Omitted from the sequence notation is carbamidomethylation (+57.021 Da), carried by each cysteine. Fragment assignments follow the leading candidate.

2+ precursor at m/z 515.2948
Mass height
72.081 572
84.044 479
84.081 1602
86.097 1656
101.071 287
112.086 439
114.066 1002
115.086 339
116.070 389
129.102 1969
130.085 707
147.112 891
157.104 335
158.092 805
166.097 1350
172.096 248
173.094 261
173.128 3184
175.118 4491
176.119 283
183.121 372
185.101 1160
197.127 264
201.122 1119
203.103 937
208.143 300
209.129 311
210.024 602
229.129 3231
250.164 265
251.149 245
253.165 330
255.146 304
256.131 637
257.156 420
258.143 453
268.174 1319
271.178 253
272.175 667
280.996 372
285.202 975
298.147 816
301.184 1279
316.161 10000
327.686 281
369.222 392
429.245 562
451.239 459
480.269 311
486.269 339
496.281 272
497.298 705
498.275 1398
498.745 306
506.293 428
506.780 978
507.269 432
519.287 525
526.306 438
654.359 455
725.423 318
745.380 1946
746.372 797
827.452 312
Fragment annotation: [(175.12, "y_1"), (519.29, "y_5"), (745.38, "y_7"), (451.24, "y_8++"), (285.20, "b_2"), (158.09, "y_1-NH3"), (271.18, "y_2-NH3"), (268.17, "b_2-NH3"), (506.29, "p-H2O++"), (506.78, "p-NH3++"), (173.13, "SI-CO internal"), (201.12, "SI internal"), (258.14, "GSI internal"), (84.04, "immonium E-H2O"), (84.08, "immonium K-NH3"), (86.10, "immonium L/I"), (112.09, "immonium R-NH3"), (176.12, "y_1 isotope")]
Best candidate: KRPESGSIR
Confidence: 98%
Mods: none | Chemical formula: C42H76N16O14 | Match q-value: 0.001 | Source protein: SLIT-ROBO Rho GTPase-activating protein 2 (Srgap2, Q91Z67) | Protein's organism: Mus musculus | Order not shown by the fragments: P3-E4, S5-I8

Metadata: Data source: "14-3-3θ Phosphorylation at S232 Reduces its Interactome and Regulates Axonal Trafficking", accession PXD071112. Derived from Mus musculus. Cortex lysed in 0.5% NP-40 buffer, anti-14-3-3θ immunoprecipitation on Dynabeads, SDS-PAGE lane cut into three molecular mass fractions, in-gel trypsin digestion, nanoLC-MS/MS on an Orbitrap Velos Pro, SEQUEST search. Experimental condition: material: cerebral cortex; genotype: 14-3-3θ S232A knock-in; sex: male; time: 3 months of age; extract: anti-14-3-3θ immunoprecipitation. Proteolysis: trypsin. Fragment spectra were generated by HCD and measured on LTQ Orbitrap Velos.